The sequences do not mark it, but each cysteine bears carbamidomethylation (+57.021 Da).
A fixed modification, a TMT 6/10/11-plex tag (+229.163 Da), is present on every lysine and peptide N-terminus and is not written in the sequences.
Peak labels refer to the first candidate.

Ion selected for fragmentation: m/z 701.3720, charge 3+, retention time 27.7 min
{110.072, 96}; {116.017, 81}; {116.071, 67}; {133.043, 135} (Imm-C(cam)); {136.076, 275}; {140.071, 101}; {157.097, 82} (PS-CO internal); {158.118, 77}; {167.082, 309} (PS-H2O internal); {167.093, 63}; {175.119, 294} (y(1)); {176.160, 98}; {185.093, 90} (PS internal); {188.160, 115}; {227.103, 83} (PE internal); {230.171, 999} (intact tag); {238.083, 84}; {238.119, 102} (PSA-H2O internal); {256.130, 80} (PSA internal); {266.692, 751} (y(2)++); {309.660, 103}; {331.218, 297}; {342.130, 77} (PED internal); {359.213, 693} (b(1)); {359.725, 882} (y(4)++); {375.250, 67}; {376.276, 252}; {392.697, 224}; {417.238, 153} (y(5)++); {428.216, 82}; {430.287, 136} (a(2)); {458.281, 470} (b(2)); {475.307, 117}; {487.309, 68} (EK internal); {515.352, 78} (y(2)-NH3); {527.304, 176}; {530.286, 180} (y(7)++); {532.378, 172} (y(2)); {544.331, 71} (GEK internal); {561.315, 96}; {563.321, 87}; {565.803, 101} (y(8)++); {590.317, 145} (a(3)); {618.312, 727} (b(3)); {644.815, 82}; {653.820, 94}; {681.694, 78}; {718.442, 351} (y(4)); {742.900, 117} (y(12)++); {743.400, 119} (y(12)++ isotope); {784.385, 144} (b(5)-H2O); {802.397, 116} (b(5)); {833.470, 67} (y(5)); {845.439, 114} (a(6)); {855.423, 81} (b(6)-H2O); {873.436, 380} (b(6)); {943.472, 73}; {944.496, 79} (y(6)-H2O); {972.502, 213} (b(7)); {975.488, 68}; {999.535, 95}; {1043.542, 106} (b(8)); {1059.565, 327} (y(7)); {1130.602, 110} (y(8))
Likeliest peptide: EVCPSAVAPEDGEKR
Est. probability: 0.99
Modified residues: only the fixed ones | Chemical formula: C83[13C]8H150N22[15N]2O30S | Monoisotopic mass: 2101.0879 Da | Precursor mass error: +3.0 ppm | Explained intensity: 75% | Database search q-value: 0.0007 | Taxon: Mus musculus | Measured neutral mass: 2101.094 Da | Order not shown by the fragments: P4-S5, P9-E10, G12-E13

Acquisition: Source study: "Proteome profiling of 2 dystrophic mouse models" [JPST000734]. This one is from Mus musculus. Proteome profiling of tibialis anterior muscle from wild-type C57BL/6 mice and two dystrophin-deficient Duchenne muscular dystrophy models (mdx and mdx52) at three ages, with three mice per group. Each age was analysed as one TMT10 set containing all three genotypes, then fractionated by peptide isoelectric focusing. Enzyme: trypsin. Tandem mass spectra were obtained on Q Exactive by means of HCD fragmentation.